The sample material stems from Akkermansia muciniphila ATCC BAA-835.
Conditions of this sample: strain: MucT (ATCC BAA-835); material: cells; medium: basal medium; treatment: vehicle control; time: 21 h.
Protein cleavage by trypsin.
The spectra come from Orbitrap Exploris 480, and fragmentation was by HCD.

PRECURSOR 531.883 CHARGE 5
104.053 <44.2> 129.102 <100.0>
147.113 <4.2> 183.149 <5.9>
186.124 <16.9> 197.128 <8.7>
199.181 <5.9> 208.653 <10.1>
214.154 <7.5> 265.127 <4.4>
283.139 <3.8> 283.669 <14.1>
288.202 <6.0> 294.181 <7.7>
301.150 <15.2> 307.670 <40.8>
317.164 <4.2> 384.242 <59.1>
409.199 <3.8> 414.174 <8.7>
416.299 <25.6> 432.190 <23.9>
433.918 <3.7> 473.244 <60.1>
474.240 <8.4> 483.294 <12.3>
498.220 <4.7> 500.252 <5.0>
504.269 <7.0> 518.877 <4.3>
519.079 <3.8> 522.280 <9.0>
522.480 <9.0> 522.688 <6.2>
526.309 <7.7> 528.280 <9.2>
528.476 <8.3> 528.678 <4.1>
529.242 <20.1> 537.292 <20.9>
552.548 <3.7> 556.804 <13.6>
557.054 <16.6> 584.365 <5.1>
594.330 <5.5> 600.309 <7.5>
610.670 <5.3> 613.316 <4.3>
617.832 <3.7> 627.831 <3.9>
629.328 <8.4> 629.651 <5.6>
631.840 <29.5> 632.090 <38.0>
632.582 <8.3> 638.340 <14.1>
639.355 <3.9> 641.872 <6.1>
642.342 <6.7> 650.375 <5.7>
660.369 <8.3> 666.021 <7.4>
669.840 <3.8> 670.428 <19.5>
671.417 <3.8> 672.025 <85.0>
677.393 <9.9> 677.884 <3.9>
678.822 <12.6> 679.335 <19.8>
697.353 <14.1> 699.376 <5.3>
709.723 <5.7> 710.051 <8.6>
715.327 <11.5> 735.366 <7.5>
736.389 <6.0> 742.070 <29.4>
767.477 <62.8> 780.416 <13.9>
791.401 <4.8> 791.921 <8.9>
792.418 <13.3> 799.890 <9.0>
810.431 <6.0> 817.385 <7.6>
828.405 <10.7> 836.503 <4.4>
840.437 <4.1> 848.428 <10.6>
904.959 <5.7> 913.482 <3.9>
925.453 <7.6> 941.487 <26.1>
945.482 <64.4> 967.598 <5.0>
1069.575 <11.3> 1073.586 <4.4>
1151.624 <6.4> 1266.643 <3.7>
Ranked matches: {"MGKDPITC(pam)RPADLIKPGMEDLRK": "medium"}
Marked peaks: [(147.113, "y1 +K"), (416.299, "y3 +LR"), (208.653, "y3(2+)"), (660.369, "y5 +ED"), (791.401, "y6 +M"), (848.428, "y7 +G"), (945.482, "y8 +P"), (473.244, "y8(2+)"), (1073.586, "y9 +K"), (537.292, "y9(2+)"), (650.375, "y11(2+) +LI"), (433.918, "y11(3+)"), (638.340, "y16(3+)"), (672.025, "y17(3+) +T"), (709.723, "y18(3+) +I"), (742.070, "y19(3+) +P"), (780.416, "y20(3+) +D"), (317.164, "b3 +MGK"), (432.190, "b4 +D"), (529.242, "b5 +P"), (265.127, "b5(2+)"), (678.822, "b12(2+)"), (735.366, "b13(2+) +L"), (528.280, "b14(3+) +I"), (129.102, "y1-H2O"), (699.376, "y12-NH3(2+)"), (528.476, "parent-NH3(5+)"), (301.150, "internal GKD"), (642.342, "internal PITC(pam)R"), (104.053, "imm M"), (528.678, "parent-NH3(5+) iso1")]